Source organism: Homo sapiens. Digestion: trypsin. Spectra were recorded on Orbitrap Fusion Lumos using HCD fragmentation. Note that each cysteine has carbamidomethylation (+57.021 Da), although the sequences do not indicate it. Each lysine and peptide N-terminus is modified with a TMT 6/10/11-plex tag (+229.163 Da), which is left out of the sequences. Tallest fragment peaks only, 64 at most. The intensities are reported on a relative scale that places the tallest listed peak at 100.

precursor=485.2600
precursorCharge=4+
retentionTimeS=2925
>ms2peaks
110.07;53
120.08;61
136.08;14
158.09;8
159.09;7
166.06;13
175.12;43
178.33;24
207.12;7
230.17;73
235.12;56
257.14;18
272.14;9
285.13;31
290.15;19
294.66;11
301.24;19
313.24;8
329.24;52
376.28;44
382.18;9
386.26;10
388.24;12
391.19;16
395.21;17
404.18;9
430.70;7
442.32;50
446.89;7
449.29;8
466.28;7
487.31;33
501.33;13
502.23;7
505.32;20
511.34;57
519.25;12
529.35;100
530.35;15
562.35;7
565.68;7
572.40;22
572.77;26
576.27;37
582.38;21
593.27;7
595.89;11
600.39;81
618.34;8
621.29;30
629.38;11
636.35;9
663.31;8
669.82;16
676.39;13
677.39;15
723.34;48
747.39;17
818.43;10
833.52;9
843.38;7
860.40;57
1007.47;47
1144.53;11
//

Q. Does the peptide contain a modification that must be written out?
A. Yes. Modification(s): deamidation on N14.

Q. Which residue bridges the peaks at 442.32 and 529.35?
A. The distance between the peaks is 87.03, which fits the residue mass of serine (S), 87.03.

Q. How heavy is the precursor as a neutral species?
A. Applying (m/z − 1.00728) × 4 yields 1937.011 Da.

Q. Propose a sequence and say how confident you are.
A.
1. VLSAPPHFHFGQTN(+0.98)R 98%

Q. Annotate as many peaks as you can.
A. 110.07 [imm. H], 120.08 [imm. F], 158.09 [y1-NH3+], 175.12 [y1+], 207.12 [int(PH-CO)], 230.17 [intact tag], 235.12 [int(PH)], 257.14 [int(HF-CO)], 272.14 [y2-H2O+], 285.13 [int(HF)], 290.15 [y2+], 301.24 [a1+], 329.24 [b1+], 382.18 [y9+++], 391.19 [y3+], 430.70 [y7++], 442.32 [b2+], 446.89 [y11+++], 466.28 [b7++], 502.23 [y4-NH3+], 511.34 [b3-H2O+], 519.25 [y4+], 529.35 [b3+], 572.40 [a4+], 572.77 [y9++], 576.27 [y5+], 582.38 [b4-H2O+], 600.39 [b4+], 621.29 [y10++], 669.82 [y11++], 723.34 [y6+], 843.38 [y7-NH3+], 860.40 [y7+], 1007.47 [y8+], 1144.53 [y9+]

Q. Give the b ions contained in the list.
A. b1, b2, b3, b4 and b7.

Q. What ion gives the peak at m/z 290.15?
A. m/z: 290.15 | Ion: y2+ | Description: the last 2 residues (NR), charge 1+

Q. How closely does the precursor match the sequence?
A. The error is -0.1 ppm relative to the theoretical m/z of 485.2600.

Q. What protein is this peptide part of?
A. Elongation factor 1-gamma (EEF1G, P26641), residues 31 to 45.